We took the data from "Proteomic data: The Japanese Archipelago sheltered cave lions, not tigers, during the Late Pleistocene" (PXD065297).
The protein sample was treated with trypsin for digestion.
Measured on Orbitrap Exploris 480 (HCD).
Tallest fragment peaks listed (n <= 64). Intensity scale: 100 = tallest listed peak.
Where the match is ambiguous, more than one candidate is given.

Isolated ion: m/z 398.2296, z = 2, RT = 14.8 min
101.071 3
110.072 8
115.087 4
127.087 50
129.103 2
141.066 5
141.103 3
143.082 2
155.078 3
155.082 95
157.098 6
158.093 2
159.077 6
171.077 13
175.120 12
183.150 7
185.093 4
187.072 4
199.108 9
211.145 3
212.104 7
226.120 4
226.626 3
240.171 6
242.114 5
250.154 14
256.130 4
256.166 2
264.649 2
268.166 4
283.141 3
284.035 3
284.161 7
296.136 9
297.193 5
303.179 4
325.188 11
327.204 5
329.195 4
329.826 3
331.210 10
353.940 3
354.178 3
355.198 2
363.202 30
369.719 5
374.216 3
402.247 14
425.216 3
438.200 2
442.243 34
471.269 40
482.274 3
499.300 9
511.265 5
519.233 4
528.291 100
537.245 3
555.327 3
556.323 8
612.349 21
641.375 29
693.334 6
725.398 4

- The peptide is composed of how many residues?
  Length: 9 residues.

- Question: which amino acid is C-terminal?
  Arginine, symbol R.

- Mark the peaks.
  528.291 = y6, 155.082 = b2, 127.087 = a2, 471.269 = y5, 641.375 = y7, 250.154 = b3-H2O, 175.120 = y1, 325.188 = b4, 183.150 = int PI-CO, 240.171 = a3, 297.193 = a4, 369.719 = y8^2, 511.265 = y6-NH3, 303.179 = y3, 226.120 = int GPA, 268.166 = b3, 211.145 = int PI, 374.216 = y4, 283.141 = int GPAG, 158.093 = y1-NH3, 264.649 = y6^2

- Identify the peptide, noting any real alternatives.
  GPIGPAGAR
Conf.: 0.99
Could also be: none in contention